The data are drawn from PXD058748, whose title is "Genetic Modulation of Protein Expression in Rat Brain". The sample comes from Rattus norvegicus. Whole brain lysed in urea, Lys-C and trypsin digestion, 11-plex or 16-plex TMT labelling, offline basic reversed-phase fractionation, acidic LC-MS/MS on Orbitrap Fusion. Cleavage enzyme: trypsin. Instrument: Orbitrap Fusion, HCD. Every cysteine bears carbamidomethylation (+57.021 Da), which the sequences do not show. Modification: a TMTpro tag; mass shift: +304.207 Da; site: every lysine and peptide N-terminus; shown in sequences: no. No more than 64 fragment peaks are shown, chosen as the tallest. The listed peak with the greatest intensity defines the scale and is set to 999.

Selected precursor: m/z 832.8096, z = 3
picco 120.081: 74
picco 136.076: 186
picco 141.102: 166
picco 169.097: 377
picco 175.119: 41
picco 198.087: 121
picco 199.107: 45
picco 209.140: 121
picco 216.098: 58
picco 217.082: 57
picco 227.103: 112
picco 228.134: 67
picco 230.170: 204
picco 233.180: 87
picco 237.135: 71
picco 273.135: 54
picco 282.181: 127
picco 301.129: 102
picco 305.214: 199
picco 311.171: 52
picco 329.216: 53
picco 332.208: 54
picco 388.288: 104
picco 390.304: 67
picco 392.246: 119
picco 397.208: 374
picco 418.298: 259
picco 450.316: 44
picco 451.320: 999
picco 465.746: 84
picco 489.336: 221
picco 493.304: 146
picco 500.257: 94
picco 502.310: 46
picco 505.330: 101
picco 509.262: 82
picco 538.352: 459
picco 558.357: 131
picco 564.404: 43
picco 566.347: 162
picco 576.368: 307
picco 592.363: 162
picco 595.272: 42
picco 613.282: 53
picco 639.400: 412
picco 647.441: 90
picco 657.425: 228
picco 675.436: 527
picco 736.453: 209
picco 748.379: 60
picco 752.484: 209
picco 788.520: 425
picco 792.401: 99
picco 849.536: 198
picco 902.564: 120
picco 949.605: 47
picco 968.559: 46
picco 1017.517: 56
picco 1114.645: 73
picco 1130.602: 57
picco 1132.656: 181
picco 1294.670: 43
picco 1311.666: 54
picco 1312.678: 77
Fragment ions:
y1 +K 451.320
y2 +S 538.352
y3 +T 639.400
y4 +L 752.484
y6 +SE 968.559
b1 +L 418.298
b2 +A 489.336
b3 +S 576.368
b4 +V 675.436
b5 +L 788.520
b6 +N 902.564
b8 +TE 1132.656
b3-H2O 558.357
b4-H2O 657.425
b8-H2O 1114.645
a1 390.304
a4 647.441
PA-CO internal 141.102
PA internal 169.097
NT-H2O internal 198.087
EP-CO internal 199.107
NT internal 216.098
SE internal 217.082
EP internal 227.103
LN internal 228.134
PAL internal 282.181
PALD internal 397.208
PALDSE internal 613.282
cleaved tag 305.214
Peptide: LASVLNTEPALDSELTSK
Probability: 0.99
Modified residues: only the fixed ones | Chemical formula: C97[13C]14H188N22[15N]4O37 | Calculated mass: 2495.3980 Da | Backbone bonds with an ion: 12 of 17 | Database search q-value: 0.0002 | Precursor neutral mass: 2495.407 Da | Order taken from the database: T7-E8, P9-D12, S13-E14